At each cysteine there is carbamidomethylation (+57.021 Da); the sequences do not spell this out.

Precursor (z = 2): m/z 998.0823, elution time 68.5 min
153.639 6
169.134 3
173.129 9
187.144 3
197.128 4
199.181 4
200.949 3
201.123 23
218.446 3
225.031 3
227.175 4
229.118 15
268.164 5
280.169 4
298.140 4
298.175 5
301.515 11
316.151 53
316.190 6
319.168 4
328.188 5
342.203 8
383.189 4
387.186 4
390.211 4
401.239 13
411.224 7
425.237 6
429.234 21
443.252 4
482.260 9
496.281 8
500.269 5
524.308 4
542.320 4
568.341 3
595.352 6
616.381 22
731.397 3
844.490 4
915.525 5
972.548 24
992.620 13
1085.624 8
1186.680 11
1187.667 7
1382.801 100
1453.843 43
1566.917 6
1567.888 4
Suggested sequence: TVDLIAPVTIGALDLIASGR
Confidence in the match: 0.99
Other possibilities: none close
Molecular formula: C89H155N23O28 | Precursor error: +4.4 ppm | Matched intensity: 80% | Cleavages seen: 14 of 19 | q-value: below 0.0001 | Precursor neutral mass: 1994.150 Da
Ion assignments: y14 = 1382.801, b3 = 316.151, y15 = 1453.843, y10 = 972.548, b2 = 201.123, y6 = 616.381, b4 = 429.234, int(DL) = 229.118, a4 = 401.239, y12 = 1186.680, a2 = 173.129, int(DLI) = 342.203, y11 = 1085.624, b4-H2O = 411.224, b6-H2O = 595.352, y16 = 1566.917, y9 = 915.525, int(APV) = 268.164, int(PVT) = 298.175, int(VDL) = 328.188, b5-H2O = 524.308, y3 = 319.168, int(LI) = 227.175, y8 = 844.490, y4 = 390.211, int(LI-CO) = 199.181, int(PV) = 197.128, b5 = 542.320, b3-H2O = 298.140, int(PV-CO) = 169.134, y7 = 731.397

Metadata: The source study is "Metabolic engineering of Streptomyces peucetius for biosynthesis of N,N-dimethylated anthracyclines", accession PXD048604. The specimen is from Streptomyces peucetius subsp. caesius. Protease used: trypsin. Fragmentation: HCD; instrument: Q Exactive HF.